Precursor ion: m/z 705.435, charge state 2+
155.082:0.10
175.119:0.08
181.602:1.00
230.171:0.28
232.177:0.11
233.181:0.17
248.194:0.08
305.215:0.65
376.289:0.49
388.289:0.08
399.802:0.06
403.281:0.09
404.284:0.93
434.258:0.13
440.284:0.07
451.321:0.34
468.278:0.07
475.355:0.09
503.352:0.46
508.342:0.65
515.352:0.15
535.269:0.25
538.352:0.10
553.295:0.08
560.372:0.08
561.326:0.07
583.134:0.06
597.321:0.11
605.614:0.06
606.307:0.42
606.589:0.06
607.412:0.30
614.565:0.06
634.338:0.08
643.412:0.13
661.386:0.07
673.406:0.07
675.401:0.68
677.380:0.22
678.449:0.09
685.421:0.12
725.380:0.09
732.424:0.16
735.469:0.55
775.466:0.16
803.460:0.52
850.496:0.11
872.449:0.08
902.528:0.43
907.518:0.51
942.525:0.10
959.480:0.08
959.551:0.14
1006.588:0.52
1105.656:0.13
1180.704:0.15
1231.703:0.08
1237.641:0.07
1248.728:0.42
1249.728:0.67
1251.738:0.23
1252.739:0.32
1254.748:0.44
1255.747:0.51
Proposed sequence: (+304.21)-VVGDGAVGK(+304.21)
Posterior probability: 99%
Modified residues: a TMTpro tag on the N-terminus and a TMTpro tag on K9
Formula: C50[13C]14H110N12[15N]4O18
Bond coverage: 8 of 8
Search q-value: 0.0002
Precursor neutral mass: 1408.855 Da
Cleavage: one end was not made by the enzyme
Stretches of unproven order: none
What each peak is: 305.215 -> whole tag, 376.289 -> a1, 404.284 -> b1, 451.321 -> y1, 475.355 -> a2, 503.352 -> b2, 508.342 -> y2, 560.372 -> b3, 607.412 -> y3, 675.401 -> b4, 678.449 -> y4, 732.424 -> b5, 735.469 -> y5, 775.466 -> a6, 803.460 -> b6, 850.496 -> y6, 902.528 -> b7, 907.518 -> y7, 959.551 -> b8, 1006.588 -> y8

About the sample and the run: Species: Mus musculus. Conditions of this sample: multiplex: pooled TMTpro-16plex channels of mixed experimental conditions. The protease here was trypsin. Fragmentation by HCD; spectra measured on Orbitrap Eclipse.